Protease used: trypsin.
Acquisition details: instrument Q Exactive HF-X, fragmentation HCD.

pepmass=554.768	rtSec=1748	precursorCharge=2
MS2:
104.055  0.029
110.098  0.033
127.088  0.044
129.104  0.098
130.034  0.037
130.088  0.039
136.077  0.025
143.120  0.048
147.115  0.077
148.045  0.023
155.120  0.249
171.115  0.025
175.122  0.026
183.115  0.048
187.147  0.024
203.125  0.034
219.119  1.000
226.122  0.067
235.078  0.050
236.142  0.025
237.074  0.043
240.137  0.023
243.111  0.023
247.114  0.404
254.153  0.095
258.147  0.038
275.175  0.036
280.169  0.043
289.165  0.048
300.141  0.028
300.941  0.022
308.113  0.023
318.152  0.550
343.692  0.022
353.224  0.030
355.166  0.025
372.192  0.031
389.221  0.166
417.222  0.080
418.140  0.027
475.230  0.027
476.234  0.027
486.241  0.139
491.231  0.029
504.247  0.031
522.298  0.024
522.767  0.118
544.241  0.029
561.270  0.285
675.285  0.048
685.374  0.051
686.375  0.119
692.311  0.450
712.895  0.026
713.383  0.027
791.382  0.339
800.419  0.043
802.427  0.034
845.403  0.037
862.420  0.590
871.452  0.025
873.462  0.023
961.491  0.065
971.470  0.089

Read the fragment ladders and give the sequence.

Precursor m/z = 554.768, charge = 2+, neutral mass = 1107.521 Da.

y series, read from the C-terminus, beginning at water plus a proton (19.018):
y1 147.115: +128.097 = K
y2 275.175: +128.060 = Q
y3 389.221: +114.046 = N
y4 504.247: +115.026 = D
y5 561.270: +57.023 = G
y6 692.311: +131.041 = M
y7 791.382: +99.071 = V
y8 862.420: +71.038 = A
y9 961.491: +99.071 = V
Remaining mass between the last y ion and MH+: 147.04 = M(+15.99)

b-ion ladder, read starting at the N-terminus, from a single proton (1.007):
b2 247.114: +246.107 = possibly M(+15.99) + V
b3 318.152: +71.038 = A
b4 417.222: +99.070 = V

The peptide matched here is M(ox)VAVMGDNQK; its mass is calculated as 1107.505 Da.

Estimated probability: 0.99
Marked peaks: 104.06: immonium M; 129.10: y1-H2O; 130.09: y1-NH3; 143.12: internal VA-CO; 147.12: y1; 171.12: internal VA; 183.12: b2-CH4SO; 219.12: a2; 243.11: internal NQ; 247.11: b2; 254.15: b3-CH4SO; 258.15: y2-NH3; 275.18: y2; 300.14: b3-H2O; 318.15: b3; 353.22: b4-CH4SO; 372.19: y3-NH3; 389.22: y3; 417.22: b4; 486.24: y4-H2O; 504.25: y4; 522.77: prec-CH4SO²⁺; 544.24: y5-NH3; 561.27: y5; 675.29: y6-NH3; 692.31: y6; 791.38: y7; 862.42: y8; 961.49: y9